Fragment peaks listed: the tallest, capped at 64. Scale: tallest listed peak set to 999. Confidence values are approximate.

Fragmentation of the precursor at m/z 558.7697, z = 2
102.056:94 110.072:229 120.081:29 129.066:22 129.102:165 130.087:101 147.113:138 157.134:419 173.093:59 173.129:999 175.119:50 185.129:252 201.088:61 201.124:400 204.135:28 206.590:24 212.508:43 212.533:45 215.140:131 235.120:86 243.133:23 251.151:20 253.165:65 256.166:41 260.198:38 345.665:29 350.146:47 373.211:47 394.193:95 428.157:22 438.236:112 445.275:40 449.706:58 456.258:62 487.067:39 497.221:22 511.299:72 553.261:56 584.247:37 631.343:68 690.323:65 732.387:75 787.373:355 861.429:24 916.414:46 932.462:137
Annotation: 147.113 [y1]; 204.135 [y2]; 438.236 [y4]; 553.261 [y5]; 690.323 [y6]; 345.665 [y6^2+]; 787.373 [y7]; 394.193 [y7^2+]; 916.414 [y8]; 201.124 [b2]; 129.102 [y1-H2O]; 130.087 [y1-NH3]; 449.706 [y8-H2O^2+]; 173.129 [a2]; 215.140 [int(LE-CO)]; 235.120 [int(PH)]; 243.133 [int(LE)]; 350.146 [int(PHD)]; 584.247 [int(PHDFS)]; 102.056 [imm(E)]; 110.072 [imm(H)]; 120.081 [imm(F)]
Proposed sequence: SLEPHDFSGK (almost certain)
Mods: none
Backbone bonds with an ion: 7 of 9
Organism: Bacillus subtilis

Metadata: organism=Bacillus subtilis subsp. subtilis str. 168. The sample: strain: 168. Digestion enzyme: trypsin. Acquisition was done on Q Exactive.